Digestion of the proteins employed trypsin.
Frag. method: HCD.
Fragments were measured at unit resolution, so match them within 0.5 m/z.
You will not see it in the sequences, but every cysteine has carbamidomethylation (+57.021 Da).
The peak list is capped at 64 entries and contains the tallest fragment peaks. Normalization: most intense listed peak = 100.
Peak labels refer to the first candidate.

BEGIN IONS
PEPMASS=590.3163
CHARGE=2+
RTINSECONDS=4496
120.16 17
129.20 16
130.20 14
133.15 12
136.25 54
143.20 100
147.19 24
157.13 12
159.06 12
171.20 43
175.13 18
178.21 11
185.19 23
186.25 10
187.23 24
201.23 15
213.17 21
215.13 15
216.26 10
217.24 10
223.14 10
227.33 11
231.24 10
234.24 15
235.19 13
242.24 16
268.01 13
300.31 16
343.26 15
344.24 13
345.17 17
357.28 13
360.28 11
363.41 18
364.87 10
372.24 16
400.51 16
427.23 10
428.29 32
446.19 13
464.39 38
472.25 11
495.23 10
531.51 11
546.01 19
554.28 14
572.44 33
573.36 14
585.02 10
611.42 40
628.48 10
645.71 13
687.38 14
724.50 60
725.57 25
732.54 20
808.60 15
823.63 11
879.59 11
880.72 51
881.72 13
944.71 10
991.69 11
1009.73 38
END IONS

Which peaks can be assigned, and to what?
120.16 → imm F
129.20 → y1-18
143.20 → a2
147.19 → y1
171.20 → b2
234.24 → y2
300.31 → b3
357.28 → b4
363.41 → y3
464.39 → y4
611.42 → y5
724.50 → y6
725.57 → y6+i
823.63 → y7
880.72 → y8
881.72 → y8+i
991.69 → y9-18
1009.73 → y9

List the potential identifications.
GLEGVLFTESK 0.99